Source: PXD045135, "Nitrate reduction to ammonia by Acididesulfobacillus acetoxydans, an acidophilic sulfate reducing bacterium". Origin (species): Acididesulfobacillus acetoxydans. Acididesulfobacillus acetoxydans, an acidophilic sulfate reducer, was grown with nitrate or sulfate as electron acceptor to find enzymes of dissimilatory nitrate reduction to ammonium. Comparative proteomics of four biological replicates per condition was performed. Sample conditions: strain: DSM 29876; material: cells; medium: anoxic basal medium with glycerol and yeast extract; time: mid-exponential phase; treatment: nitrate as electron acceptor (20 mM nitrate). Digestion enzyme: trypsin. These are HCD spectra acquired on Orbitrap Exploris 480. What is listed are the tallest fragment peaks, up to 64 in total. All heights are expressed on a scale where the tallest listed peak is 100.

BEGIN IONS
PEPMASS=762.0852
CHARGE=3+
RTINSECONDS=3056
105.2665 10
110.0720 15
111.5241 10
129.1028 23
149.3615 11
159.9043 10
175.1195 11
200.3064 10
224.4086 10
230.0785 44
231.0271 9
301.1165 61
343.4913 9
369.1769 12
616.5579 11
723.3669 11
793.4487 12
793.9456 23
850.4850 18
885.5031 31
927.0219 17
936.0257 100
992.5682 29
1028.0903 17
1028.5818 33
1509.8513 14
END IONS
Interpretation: DNAITALLETFRHSPIGSTLK (0.90)
Mods: none | Chemical formula: C101H166N28O32 | Theoretical neutral mass: 2283.2223 Da | Intensity explained: 62% | Bond coverage: 5 of 20 | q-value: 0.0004 | Protein match: PAPS reductase/FAD synthetase protein (DEACI_0021, A0A8S0Y4L5) | Precursor neutral mass: 2283.234 Da | Residues the ladder does not order: D1-N2, A6-L7, L8-K21
Annotated peaks:
y14^2+ 793.4487
y16^2+ 885.5031
y17^2+ 936.0257
y18^2+ 992.5682
y19^2+ 1028.0903
b2 230.0785
b3 301.1165
y1-18 129.1028
y17-18^2+ 927.0219
imm(H) 110.0720